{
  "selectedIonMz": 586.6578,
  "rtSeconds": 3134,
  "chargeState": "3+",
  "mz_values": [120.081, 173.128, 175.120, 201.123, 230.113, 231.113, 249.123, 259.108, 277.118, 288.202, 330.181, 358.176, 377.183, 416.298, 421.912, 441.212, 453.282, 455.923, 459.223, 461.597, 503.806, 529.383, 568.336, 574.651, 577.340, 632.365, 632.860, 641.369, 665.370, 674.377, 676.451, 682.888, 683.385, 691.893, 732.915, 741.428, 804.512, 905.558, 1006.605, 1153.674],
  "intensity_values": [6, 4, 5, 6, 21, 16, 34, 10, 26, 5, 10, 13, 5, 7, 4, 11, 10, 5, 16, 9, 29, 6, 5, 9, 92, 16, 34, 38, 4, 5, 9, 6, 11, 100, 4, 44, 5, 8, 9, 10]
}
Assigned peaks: y11^2 691.893; y9^2 577.340; y12^2 741.428; y10^2 641.369; a2 249.123; y10-NH3^2 632.860; y8^2 503.806; b2 277.118; int TQ 230.113; b4-H2O 459.223; y10-H2O^2 632.365; b3-H2O 358.176; y11-NH3^2 683.385; y9 1153.674; y7^2 453.282; b2-H2O 259.108; y11^3 461.597; y5 676.451; y8 1006.605; y7 905.558; y3 416.298; y11-H2O^2 682.888; immonium F 120.081; int VT 201.123; y4 529.383; y2 288.202; y6 804.512; y9-H2O^2 568.336; int TQF 377.183; y1 175.120; y12-NH3^2 732.915; int VT-CO 173.128
Best match: EFVTQFTTQFLKLR, 0.99
PTMs: none
Calculated mass: 1756.9512 Da
Precursor mass error: +0.2 ppm
Cleavages seen: 12 of 13
Measured neutral mass: 1756.952 Da

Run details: Recorded for this sample: run type: standard. Which fragmentation method? HCD. The peptides are synthetic standards.